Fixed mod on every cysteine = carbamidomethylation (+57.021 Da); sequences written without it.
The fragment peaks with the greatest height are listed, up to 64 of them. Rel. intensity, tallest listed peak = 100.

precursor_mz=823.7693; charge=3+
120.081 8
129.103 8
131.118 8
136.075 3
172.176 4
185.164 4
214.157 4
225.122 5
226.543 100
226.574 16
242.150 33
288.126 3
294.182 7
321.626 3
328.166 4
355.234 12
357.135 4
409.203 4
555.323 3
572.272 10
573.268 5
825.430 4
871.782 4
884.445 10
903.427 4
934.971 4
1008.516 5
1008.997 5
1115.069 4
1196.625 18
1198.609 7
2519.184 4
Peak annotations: 294.182 is y2 | 572.272 is y4 | 1196.625 is y10 | 884.445 is y16++ | 934.971 is y17++ | 242.150 is b2 | 355.234 is b3 | 129.103 is y1-H2O | 225.122 is b2-NH3 | 214.157 is a2 | 120.081 is immonium F | 136.075 is immonium Y
Leading candidate: LQLVFTPSDGSKPSILDVYDFK
ID confidence: strong
Modifications: none; Formula: C115H177N25O35; Explained intensity: 38%; Bond coverage: 7 of 21; Precursor neutral mass: 2468.286 Da

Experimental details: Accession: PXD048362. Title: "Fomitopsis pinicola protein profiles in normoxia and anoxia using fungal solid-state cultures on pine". Derived from Fomitopsis pinicola. The proteins underwent trypsin digestion. Instrument used: Orbitrap Exploris 480.